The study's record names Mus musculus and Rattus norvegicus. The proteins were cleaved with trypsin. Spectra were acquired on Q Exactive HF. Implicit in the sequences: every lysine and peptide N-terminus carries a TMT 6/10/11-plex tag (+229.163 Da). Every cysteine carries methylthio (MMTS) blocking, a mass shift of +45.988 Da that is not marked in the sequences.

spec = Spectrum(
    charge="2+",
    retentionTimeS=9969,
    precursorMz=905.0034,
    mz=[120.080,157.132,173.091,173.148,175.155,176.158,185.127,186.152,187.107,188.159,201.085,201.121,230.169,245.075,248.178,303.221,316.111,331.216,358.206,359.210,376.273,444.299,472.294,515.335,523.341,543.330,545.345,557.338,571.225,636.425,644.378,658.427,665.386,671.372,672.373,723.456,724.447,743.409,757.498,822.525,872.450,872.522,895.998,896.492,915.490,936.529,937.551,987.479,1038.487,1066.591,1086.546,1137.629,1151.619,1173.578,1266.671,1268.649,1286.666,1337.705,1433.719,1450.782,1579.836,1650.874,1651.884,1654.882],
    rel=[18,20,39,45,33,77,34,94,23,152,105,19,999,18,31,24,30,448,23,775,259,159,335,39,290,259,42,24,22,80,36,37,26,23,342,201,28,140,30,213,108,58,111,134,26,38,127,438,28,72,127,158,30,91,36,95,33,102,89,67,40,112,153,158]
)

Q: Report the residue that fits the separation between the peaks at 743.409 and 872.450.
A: Subtraction gives 129.041, which matches the residue mass of glutamate (E) (129.043).

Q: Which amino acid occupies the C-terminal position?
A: Lysine, K.

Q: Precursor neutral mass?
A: Take the m/z, subtract 1.00728, multiply what remains by 2, and you get 1807.992 Da.

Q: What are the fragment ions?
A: 376.27 -> y1+ +K, 523.34 -> y2+ +F, 636.43 -> y3+ +I, 723.46 -> y4+ +S, 822.53 -> y5+ +V, 937.55 -> y6+ +D, 1066.59 -> y7+ +E, 1137.63 -> y8+ +A, 1266.67 -> y9+ +E, 1337.71 -> y10+ +A, 1450.78 -> y11+ +L, 359.21 -> b1+ +E, 472.29 -> b2+ +L, 543.33 -> b3+ +A, 672.37 -> b4+ +E, 743.41 -> b5+ +A, 872.45 -> b6+ +E, 987.48 -> b7+ +D, 1086.55 -> b8+ +V, 1173.58 -> b9+ +S, 1286.67 -> b10+ +I, 1433.72 -> b11+ +F, 1268.65 -> b10-H2O+, 331.22 -> a1+, 444.30 -> a2+, 515.34 -> a3+, 644.38 -> a4+, 896.00 -> precursor-H2O++, 896.49 -> precursor-NH3++, 157.13 -> int LA-CO, 173.09 -> int AE-CO, 185.13 -> int LA, 187.11 -> int VS, 201.09 -> int AE, 201.12 -> int SI, 245.08 -> int ED, 316.11 -> int AED, 120.08 -> immonium F, 230.17 -> whole tag

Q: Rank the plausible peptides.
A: ELAEAEDVSIFK 0.99
Likely interfering peptide: TLTIVDTGIGMTK/2 at m/z 904.53, with 545.35 -> b3+, 658.43 -> b4+, 665.39 -> y4+, 757.50 -> b5+, 872.52 -> b6+, 936.53 -> y7+